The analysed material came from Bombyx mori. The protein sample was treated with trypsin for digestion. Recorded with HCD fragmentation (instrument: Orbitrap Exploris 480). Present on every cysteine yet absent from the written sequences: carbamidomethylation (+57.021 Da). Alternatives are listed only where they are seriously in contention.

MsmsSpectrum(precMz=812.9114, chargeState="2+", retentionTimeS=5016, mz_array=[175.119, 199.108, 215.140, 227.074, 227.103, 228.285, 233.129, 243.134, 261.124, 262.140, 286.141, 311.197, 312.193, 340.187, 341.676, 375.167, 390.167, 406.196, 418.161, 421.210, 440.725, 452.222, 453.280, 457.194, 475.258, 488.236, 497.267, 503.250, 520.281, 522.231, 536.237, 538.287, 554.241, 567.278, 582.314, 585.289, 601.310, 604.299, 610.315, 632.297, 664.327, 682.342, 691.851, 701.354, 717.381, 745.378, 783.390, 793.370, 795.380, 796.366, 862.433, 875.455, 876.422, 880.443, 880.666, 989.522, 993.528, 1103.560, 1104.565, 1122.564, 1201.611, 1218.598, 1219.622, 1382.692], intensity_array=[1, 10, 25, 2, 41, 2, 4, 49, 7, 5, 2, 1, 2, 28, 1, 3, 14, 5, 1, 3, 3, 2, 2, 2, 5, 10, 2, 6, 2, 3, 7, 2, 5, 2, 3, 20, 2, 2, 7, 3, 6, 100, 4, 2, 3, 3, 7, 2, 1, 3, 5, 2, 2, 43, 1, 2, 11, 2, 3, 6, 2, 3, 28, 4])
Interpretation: LEYPELPTPPPEDK
Confidence in the match: 0.99
Mods: none
Molecular formula: C75H113N15O25
Calculated monoisotopic mass: 1623.8032 Da
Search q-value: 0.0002
Taxon: Bombyx mori
Neutral mass: 1623.808 Da
Order not shown by the fragments: L1-E2, P11-E12, D13-K14
Assignments: 199.108 internal PT, 215.140 a2, 227.103 internal PE, 233.129 internal YP-CO, 243.134 b2, 261.124 internal YP, 262.140 y2, 312.193 internal LPT, 340.187 internal PEL, 390.167 internal EYP, 406.196 b3, 421.210 internal PPPE, 440.725 y8(2+), 475.258 a4, 488.236 y4, 497.267 y9(2+), 503.250 b4, 536.237 internal PPPED, 538.287 internal PELPT, 567.278 y5-H2O, 585.289 y5, 601.310 y11-H2O(2+), 604.299 a5, 610.315 y11(2+), 632.297 b5, 664.327 y6-H2O, 682.342 y6, 691.851 y12(2+), 717.381 a6, 745.378 b6, 783.390 y7, 862.433 y8-H2O, 880.443 y8, 993.528 y9, 1104.565 y10-H2O, 1122.564 y10, 1201.611 y11-H2O, 1219.622 y11, 1382.692 y12